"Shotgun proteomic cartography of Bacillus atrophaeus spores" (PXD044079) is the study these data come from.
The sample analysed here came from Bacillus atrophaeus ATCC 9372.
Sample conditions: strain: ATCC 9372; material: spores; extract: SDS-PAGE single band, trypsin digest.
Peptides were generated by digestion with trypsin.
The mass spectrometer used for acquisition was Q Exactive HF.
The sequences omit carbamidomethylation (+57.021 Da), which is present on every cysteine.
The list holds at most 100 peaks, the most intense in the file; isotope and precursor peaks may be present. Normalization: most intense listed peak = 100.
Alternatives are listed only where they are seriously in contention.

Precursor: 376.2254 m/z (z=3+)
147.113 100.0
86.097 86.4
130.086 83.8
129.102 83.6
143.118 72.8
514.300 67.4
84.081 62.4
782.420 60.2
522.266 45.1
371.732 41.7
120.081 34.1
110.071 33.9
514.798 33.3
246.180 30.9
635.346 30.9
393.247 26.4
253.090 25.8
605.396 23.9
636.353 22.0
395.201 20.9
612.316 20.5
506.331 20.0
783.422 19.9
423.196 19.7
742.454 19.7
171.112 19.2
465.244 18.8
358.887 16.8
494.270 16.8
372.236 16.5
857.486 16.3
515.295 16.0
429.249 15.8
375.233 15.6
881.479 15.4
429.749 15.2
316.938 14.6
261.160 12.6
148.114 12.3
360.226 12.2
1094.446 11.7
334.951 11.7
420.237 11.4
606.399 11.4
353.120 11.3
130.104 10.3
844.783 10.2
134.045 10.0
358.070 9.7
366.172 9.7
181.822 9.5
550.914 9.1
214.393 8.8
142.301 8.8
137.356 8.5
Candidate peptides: {"VGLDHVLFVK": "99%"}
Mods: none
Chemical formula: C54H87N13O13
Theoretical neutral mass: 1125.6546 Da
Precursor error: -0.2 ppm
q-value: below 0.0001
Protein: 2-methylcitrate dehydratase (prpD, A0ABM5LYS3)
Position in protein: 165-174
Assignments: {"84.08": "K-17 immonium", "86.10": "L/I immonium", "110.07": "H immonium", "120.08": "F immonium", "129.10": "a2", "130.09": "y1-17", "130.10": "a2 M+1", "143.12": "GL-28 internal", "147.11": "y1", "148.11": "y1 M+1", "171.11": "GL internal", "246.18": "y2", "253.09": "DH internal", "261.16": "LF internal", "360.23": "VLF internal", "371.73": "y6^2", "372.24": "y6^2 M+1", "393.25": "y3", "420.24": "y7-18^2", "423.20": "GLDH internal", "429.25": "y7^2", "429.75": "y7^2 M+1", "465.24": "LDHV internal", "494.27": "a5", "506.33": "y4", "514.30": "y9^2", "514.80": "y9^2 M+1", "515.30": "y9^2 M+2", "522.27": "b5", "605.40": "y5", "606.40": "y5 M+1", "742.45": "y6", "857.49": "y7", "881.48": "b8"}